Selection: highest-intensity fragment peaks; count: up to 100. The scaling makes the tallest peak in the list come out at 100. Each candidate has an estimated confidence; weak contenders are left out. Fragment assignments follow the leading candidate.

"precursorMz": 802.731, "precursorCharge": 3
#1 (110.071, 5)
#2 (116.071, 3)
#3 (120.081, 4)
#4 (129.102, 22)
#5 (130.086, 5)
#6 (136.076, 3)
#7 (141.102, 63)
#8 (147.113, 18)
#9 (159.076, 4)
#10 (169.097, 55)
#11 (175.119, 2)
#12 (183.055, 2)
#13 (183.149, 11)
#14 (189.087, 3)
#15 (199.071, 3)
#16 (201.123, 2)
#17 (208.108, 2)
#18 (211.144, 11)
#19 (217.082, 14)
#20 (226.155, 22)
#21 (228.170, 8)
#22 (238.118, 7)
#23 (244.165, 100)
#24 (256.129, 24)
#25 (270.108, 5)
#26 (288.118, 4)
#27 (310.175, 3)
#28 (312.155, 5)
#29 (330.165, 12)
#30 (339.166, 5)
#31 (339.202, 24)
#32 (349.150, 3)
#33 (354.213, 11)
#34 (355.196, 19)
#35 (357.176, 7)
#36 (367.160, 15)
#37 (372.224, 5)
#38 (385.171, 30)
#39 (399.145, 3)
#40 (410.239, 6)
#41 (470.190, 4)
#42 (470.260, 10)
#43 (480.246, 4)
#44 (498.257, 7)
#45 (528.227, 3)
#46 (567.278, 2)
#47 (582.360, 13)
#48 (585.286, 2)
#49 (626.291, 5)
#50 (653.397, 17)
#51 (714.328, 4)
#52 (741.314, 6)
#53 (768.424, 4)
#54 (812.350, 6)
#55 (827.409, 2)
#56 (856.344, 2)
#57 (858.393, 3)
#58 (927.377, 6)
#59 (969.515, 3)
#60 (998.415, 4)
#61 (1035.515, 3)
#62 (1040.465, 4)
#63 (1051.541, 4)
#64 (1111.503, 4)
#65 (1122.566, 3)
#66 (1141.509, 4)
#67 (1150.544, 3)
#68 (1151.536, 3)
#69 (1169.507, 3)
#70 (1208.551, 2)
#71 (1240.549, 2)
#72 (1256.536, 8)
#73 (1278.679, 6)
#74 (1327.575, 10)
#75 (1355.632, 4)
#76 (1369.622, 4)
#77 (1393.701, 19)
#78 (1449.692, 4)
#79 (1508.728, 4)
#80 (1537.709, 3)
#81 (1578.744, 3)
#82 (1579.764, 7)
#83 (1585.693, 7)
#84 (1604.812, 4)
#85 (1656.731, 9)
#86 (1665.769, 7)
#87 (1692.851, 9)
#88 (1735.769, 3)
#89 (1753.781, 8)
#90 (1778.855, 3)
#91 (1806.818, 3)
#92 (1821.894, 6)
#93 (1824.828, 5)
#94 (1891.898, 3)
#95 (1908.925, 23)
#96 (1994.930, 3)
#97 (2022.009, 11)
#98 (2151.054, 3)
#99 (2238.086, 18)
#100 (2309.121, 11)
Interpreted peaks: {"147.113": "y1", "244.165": "y2", "372.224": "y3", "582.360": "y5", "653.397": "y6", "768.424": "y7", "1051.541": "y10", "1278.679": "y12", "1393.701": "y13", "1508.728": "y14", "1579.764": "y15", "1692.851": "y16", "1821.894": "y17", "1908.925": "y18", "2022.009": "y19", "2151.054": "y20", "2238.086": "y21", "2309.121": "y22", "169.097": "b2", "256.129": "b3", "385.171": "b4", "498.257": "b5", "585.286": "b6", "714.328": "b7", "827.409": "b8", "1355.632": "b13", "1753.781": "b17", "1824.828": "b18", "129.102": "y1-H2O", "130.086": "y1-NH3", "226.155": "y2-H2O", "354.213": "y3-H2O", "355.196": "y3-NH3", "1891.898": "y18-NH3", "238.118": "b3-H2O", "367.160": "b4-H2O", "480.246": "b5-H2O", "567.278": "b6-H2O", "1735.769": "b17-H2O", "1806.818": "b18-H2O", "141.102": "a2", "357.176": "a4", "470.260": "a5", "159.076": "int(AS)", "183.149": "int(PL-CO)", "189.087": "int(SE-CO)", "199.071": "int(SE-H2O)", "201.123": "int(LS)", "211.144": "int(PL)", "217.082": "int(SE)", "270.108": "int(ASE-H2O)", "288.118": "int(ASE)", "312.155": "int(SEL-H2O)", "330.165": "int(SEL)", "339.202": "int(PLQ)", "410.239": "int(APLQ)", "470.190": "int(PADDA)"}
Potential peptides:
1) PASELSELADDRAPADDAPLQPK [99%]
Mods: none
Calculated mass: 2405.1710 Da
Matched intensity: 80%
Bond coverage: 18 of 22
Protein match: N-alpha-acetyltransferase 15, NatA auxiliary subunit (LOC118271157, A0A9R0DSH6)
Organism: Spodoptera frugiperda

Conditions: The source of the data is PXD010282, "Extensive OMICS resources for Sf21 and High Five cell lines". The study covers Spodoptera frugiperda and Trichoplusia ni. Experimental condition: strain: Sf21; material: cells; extract: tryptic peptides, high pH reversed-phase prefractionated; method: MaxQuant Andromeda peak list, HCD FTMS. The digestion used trypsin. Where isotope peaks gave a fragment's charge, it was converted to its singly charged m/z.